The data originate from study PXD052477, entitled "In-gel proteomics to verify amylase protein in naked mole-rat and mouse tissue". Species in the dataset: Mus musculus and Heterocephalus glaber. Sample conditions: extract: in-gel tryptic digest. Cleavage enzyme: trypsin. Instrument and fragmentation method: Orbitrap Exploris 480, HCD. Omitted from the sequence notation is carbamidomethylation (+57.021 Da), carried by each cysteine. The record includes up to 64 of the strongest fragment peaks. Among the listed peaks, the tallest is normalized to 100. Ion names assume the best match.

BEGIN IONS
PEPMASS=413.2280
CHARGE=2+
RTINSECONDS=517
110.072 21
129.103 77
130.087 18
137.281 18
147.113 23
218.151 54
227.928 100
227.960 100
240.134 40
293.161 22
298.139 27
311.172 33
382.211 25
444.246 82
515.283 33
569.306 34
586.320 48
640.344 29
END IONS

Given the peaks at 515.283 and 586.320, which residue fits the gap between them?
A difference of 71.037 is observed; it matches alanine (A), residue mass 71.037.

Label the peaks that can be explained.
mz,ion
147.113,y1 +K
218.151,y2 +A
444.246,y4 +PE
515.283,y5 +A
586.320,y6 +A
240.134,b2 +[Gln->pyro-Glu]-QK
311.172,b3 +A
382.211,b4 +A
129.103,y1-18
130.087,y1-17
293.161,b3-18
298.139,internal APE

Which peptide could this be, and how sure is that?
[Gln->pyro-Glu]-QKAAPEAK
Reliability: 99%

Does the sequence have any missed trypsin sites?
1: after K2.

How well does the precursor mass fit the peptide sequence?
Expected m/z 413.2269; deviation +2.7 ppm.

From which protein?
Nucleolin (GW7_10373, G5ASV2, Heterocephalus glaber), residues 334 to 341 (other genes whose proteins hold it: 2).